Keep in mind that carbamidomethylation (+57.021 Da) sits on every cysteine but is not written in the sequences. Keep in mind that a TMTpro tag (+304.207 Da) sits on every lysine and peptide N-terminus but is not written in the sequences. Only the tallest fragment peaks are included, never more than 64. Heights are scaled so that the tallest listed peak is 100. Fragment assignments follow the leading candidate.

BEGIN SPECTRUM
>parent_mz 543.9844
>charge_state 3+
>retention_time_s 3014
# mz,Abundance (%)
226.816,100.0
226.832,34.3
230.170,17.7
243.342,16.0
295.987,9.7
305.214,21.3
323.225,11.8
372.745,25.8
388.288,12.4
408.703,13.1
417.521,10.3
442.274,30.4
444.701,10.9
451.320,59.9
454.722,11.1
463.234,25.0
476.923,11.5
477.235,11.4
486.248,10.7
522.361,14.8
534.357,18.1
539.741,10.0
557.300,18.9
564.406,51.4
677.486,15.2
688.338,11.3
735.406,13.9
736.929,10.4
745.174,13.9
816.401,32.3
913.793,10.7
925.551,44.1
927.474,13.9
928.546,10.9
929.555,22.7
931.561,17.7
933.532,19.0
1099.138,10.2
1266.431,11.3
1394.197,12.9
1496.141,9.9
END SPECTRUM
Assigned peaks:
y1+: 451.320
y2+: 564.406
y3+: 677.486
b1+: 442.274
b2+: 557.300
b3+: 688.338
b4+: 816.401
b4++: 408.703
b5++: 477.235
cleaved tag: 305.214
Top candidate: HDMQHLLK
ID confidence: secure
Could also be: -
Elemental formula: C60[13C]14H122N16[15N]4O18S
Precursor error: -0.2 ppm
Matched intensity: 32%
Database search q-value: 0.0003

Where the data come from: Proteins were digested with trypsin. Measurements were performed with Orbitrap Fusion Lumos as the instrument.